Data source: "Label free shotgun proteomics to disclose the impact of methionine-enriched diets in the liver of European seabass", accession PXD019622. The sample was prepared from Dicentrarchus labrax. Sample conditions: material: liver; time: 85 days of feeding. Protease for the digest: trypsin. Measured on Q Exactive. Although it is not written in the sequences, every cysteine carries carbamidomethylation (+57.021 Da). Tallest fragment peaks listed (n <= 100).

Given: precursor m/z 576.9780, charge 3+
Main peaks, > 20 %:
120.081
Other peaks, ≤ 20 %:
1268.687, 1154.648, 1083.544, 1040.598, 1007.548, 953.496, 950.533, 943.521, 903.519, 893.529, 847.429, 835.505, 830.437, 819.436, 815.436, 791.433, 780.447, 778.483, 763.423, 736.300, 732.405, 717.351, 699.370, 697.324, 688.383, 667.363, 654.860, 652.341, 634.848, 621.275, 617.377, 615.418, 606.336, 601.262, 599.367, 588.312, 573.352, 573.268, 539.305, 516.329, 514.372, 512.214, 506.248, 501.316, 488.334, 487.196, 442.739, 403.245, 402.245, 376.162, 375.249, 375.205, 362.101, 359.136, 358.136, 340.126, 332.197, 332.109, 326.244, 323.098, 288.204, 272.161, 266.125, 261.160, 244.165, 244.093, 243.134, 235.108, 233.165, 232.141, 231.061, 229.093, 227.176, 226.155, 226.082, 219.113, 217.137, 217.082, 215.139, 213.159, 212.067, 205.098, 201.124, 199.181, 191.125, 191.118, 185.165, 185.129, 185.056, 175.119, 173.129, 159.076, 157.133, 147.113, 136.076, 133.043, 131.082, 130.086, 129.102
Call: FALENNFLLQHNIR (firm, 99%)
Modifications: none; Elemental formula: C79H121N23O21; Calculated mass: 1727.9107 Da; Matched intensity: 58%; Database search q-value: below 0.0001; Order taken from the database: none
Ions assigned: 175.119 [y1]; 288.204 [y2]; 402.245 [y3]; 539.305 [y4]; 667.363 [y5]; 780.447 [y6]; 893.529 [y7]; 1040.598 [y8]; 1154.648 [y9]; 1268.687 [y10]; 634.848 [y10++]; 699.370 [y11++]; 791.433 [y13++]; 219.113 [b2]; 332.197 [b3]; 763.423 [y6-NH3]; 191.118 [a2]; 157.133 [internal AL-CO]; 185.129 [internal AL]; 199.181 [internal LL-CO]; 215.139 [internal LE-CO]; 226.082 [internal EN-H2O]; 227.176 [internal LL]; 229.093 [internal NN]; 233.165 [internal FL-CO]; 243.134 [internal LE]; 244.093 [internal EN]; 261.160 [internal FL]; 266.125 [internal QH]; 340.126 [internal ENN-H2O]; 358.136 [internal ENN]; 375.205 [internal NFL]; 376.162 [internal NNF]; 120.081 [imm F]